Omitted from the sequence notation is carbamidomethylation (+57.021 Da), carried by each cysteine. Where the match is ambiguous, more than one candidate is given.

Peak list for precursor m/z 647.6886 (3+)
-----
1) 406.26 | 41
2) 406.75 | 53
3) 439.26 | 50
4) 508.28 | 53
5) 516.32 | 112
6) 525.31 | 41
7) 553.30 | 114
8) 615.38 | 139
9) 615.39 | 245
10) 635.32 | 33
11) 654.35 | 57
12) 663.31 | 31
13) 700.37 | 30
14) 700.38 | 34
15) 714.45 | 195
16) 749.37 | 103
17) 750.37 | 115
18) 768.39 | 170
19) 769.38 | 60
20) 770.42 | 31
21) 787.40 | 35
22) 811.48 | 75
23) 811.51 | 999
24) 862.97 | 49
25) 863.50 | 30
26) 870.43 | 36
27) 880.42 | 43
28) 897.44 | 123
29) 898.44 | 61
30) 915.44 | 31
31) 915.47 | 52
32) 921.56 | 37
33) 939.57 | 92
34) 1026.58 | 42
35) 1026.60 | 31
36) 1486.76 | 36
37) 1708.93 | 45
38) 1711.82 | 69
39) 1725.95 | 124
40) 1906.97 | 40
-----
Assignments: 516.32 (y(4)); 615.38 (y(5)); 714.45 (y(6)); 811.51 (y(7)); 406.26 (y(7)++); 939.57 (y(8)); 1026.60 (y(9)); 1725.95 (y(15)); 525.31 (b(5)); 654.35 (b(6)); 768.39 (b(7)); 915.47 (b(8)); 921.56 (y(8)-H2O); 700.37 (y(12)-NH3++); 1708.93 (y(15)-NH3); 508.28 (b(5)-NH3); 750.37 (b(7)-H2O); 897.44 (b(8)-H2O); 898.44 (b(8)-NH3); 439.26 (internal-PIVE); 553.30 (internal-PIVEN)
Proposed peptide: NTPIVENFSQPVVVRLE
Certainty: 0.99
Other contenders: n/a
PTMs: none; Formula: C87H141N23O27; Theoretical neutral mass: 1940.0367 Da; Matched intensity: 71%; Backbone bonds with an ion: 10 of 16; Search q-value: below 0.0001

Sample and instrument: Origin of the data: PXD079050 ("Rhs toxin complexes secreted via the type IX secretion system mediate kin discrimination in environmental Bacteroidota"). The sample comes from Chryseobacterium nematophagum. Sample conditions: material: culture supernatant (secreted proteins); time: overnight culture; extract: TCA precipitation. The peptides result from digestion with trypsin. MS instrument: timsTOF HT.